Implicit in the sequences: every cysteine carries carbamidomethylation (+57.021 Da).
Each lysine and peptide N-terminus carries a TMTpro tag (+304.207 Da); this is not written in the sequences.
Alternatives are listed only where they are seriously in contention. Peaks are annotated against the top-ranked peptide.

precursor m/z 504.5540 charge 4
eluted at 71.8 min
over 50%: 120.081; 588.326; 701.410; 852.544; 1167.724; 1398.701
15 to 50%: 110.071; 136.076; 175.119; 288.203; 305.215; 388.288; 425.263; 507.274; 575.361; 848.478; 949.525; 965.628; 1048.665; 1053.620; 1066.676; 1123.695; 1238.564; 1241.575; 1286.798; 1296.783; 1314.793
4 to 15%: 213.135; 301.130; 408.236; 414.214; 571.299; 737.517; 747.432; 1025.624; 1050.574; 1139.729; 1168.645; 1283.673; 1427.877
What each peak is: y1 +R = 175.119; y2 +L = 288.203; y3 +H = 425.263; y3²⁺ = 213.135; y4 +Y = 588.326; y5 +L = 701.410; y6 +F = 848.478; y7 +T = 949.525; y8 +T = 1050.574; b1 +K = 737.517; b2 +D = 852.544; b3 +L = 965.628; b4 +T = 1066.676; b5 +T = 1167.724; b6 +F = 1314.793; b7 +L = 1427.877; y3-NH3 = 408.236; y4-NH3 = 571.299; b4-H2O = 1048.665; b5-H2O²⁺ = 575.361; b6-H2O = 1296.783; a5 = 1139.729; a6 = 1286.798; int YH = 301.130; int LYH = 414.214; imm(H) = 110.071; imm(F) = 120.081; imm(Y) = 136.076; whole tag = 305.215
What it could be: {"KDLTTFLYHLR": "very strong, 99%"}
PTMs: only the fixed ones
Formula: C82[13C]14H153N19[15N]4O23
Calculated mass: 2014.1861 Da
Precursor error: +0.4 ppm
Explained intensity: 78%
Cleavages seen: 10 of 10
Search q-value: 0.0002
Protein: Solute carrier family 12 member 5 (Slc12a5, Q63633)
Location: 896-906
Observed mass: 2014.187 Da
Residues whose order the peaks leave open: none

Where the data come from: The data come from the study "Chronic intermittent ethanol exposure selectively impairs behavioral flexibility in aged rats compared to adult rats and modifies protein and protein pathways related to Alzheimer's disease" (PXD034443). The biological source of the sample is Rattus norvegicus. Conditions of this sample: material: hippocampus; time: aged (70 weeks old at start); tmt mix: ethanol gavage and water gavage rats; fraction: 7. Digested with trypsin. MS/MS acquired on Q Exactive HF.